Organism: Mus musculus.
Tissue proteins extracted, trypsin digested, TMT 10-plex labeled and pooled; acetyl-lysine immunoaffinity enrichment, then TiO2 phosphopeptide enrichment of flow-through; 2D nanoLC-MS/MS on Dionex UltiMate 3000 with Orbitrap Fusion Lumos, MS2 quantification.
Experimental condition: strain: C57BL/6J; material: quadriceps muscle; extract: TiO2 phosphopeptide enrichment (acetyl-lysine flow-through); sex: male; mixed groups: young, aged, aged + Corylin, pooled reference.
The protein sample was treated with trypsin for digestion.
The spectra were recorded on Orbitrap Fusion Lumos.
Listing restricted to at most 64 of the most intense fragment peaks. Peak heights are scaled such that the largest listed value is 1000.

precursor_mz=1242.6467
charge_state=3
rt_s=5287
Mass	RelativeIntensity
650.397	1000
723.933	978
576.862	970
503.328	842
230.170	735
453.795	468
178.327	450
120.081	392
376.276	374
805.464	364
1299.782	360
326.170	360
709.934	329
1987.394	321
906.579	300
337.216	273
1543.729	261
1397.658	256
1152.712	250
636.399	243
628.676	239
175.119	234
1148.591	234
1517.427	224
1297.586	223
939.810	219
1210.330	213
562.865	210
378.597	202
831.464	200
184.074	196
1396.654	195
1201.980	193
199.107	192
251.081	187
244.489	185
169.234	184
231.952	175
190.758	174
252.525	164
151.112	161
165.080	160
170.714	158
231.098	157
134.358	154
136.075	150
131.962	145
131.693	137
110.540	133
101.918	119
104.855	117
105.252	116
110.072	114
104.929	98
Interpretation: [+229.1629]-GK[+229.1629]YVVFFFYPLDFTFVC[+45.9877]PTEIIAFSDR
Estimated probability: 0.90
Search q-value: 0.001
Measured neutral mass: 3724.918 Da
Peaks accounted for:
- 650.397: b7^2
- 723.933: b8^2
- 576.862: b6^2
- 503.328: b5^2
- 230.170: cleaved tag
- 453.795: b4^2
- 120.081: F immonium
- 805.464: b9^2
- 1299.782: b7
- 326.170: int PLD
- 906.579: b4
- 1543.729: y13
- 1397.658: y12 13C
- 1152.712: b6
- 175.119: y1
- 1148.591: y10
- 1297.586: y11
- 1396.654: y12
- 199.107: int PT
- 231.098: int TE
- 136.075: Y immonium